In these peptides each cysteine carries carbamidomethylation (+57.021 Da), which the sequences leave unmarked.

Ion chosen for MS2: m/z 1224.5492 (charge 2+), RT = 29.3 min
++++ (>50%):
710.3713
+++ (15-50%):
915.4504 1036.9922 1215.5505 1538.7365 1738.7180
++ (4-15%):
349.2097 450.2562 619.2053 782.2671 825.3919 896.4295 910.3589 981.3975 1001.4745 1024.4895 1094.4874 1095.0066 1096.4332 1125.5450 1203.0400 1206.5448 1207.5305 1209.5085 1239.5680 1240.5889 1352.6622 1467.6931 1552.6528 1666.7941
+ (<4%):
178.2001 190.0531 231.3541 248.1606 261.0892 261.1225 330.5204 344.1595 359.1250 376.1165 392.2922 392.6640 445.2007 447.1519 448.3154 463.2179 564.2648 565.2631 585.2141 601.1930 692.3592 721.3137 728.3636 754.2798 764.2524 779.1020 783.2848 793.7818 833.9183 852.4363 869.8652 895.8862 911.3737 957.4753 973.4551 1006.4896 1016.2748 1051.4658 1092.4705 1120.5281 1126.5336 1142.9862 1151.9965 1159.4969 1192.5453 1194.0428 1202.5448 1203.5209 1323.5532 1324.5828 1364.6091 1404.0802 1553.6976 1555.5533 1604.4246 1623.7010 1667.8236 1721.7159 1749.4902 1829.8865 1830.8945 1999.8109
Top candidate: MEDAGDYKADINTQADPYTTTK
How sure: very strong, 99%
Mods: none | Precursor error: +1.6 ppm | Share of listed intensity explained: 74%
Fragment matches: y6+ = 710.3713, b16+ = 1738.7180, y16++ = 915.4504, p-H2O++ = 1215.5505, y19++ = 1036.9922, y14+ = 1538.7365, y7+ = 825.3919, b10+ = 1096.4332, y11+ = 1239.5680, b6+ = 619.2053, b9+ = 981.3975, b11+ = 1209.5085, y4+ = 450.2562, y13+ = 1467.6931, y12+ = 1352.6622, b7+ = 782.2671, y3+ = 349.2097, y8+ = 896.4295, y10+ = 1125.5450, b8+ = 910.3589, b14+ = 1552.6528, y18++ = 1001.4745, y9+ = 1024.4895, y16+ M+1 = 1830.8945, y15++ = 833.9183, y6-H2O+ = 692.3592, y2+ = 248.1606, b12+ = 1323.5532, b15+ = 1623.7010, b7-H2O+ = 764.2524, y16+ = 1829.8865, b20-NH3++ = 1092.4705, y9-H2O+ = 1006.4896, b21-NH3++ = 1142.9862, b2+ = 261.0892, b16-NH3+ = 1721.7159, b3+ = 376.1165, int(PYTT) = 463.2179, b6-H2O+ = 601.1930, b16++ = 869.8652, b4+ = 447.1519, int(PY) = 261.1225, int(PYTTT) = 564.2648

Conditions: The sample: run type: standard. Acquired with HCD fragmentation. The peptides are synthetic standards.